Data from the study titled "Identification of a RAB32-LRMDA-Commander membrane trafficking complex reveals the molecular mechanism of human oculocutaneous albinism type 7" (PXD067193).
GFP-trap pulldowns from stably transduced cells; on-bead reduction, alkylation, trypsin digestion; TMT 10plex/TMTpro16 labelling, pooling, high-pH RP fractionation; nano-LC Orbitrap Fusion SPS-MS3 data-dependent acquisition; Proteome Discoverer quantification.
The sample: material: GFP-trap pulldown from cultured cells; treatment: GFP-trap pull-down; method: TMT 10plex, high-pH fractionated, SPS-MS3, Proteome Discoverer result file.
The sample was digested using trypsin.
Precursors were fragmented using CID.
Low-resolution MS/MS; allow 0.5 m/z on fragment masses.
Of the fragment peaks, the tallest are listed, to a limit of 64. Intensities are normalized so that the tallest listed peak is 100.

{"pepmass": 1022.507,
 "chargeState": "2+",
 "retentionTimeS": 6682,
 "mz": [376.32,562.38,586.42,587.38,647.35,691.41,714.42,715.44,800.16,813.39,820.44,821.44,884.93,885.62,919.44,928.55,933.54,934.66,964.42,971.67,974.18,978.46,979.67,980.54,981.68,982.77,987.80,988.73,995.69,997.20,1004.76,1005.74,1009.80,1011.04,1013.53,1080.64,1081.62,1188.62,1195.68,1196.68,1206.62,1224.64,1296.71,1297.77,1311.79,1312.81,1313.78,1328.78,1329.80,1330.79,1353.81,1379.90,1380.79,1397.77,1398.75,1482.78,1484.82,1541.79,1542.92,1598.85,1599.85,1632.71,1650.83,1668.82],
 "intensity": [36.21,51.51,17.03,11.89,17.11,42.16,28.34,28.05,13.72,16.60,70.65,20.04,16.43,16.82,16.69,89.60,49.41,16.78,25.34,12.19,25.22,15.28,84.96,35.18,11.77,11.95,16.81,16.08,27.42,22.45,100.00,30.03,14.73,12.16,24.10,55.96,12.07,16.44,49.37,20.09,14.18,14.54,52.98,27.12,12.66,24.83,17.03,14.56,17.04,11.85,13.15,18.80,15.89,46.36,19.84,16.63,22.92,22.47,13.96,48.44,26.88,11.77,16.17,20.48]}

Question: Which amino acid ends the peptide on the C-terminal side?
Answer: The residue is lysine (K).

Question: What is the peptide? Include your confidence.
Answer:
1. TSSGLGGSTTDFLEEWK[TMT6plex] (secure, 99%)

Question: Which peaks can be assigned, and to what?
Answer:
376.32  y1
562.38  y2
647.35  b8
691.41  y3
800.16  y12(2+)
820.44  y4
821.44  y4 iso1
884.93  y14(2+)
928.55  y15(2+)
933.54  y5
934.66  y5 iso1
964.42  b11
1013.53  prec-18(2+)
1080.64  y6
1081.62  y6 iso1
1195.68  y7
1196.68  y7 iso1
1206.62  b13-18
1224.64  b13
1296.71  y8
1297.77  y8 iso1
1397.77  y9
1398.75  y9 iso1
1482.78  b15
1484.82  y10
1541.79  y11
1542.92  y11 iso1
1598.85  y12
1599.85  y12 iso1
1650.83  b16-18
1668.82  b16

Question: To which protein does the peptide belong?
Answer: PRKC apoptosis WT1 regulator protein (PAWR, Q96IZ0), residues 8 to 24.

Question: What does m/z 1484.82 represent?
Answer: That's y10 at m/z 1484.82, in other words the last 10 residues (STTDFLEEWK), charge 1+.

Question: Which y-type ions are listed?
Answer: y1, y2, y3, y4, y5, y6, y7, y8, y9, y10, y11, y12, y14 and y15.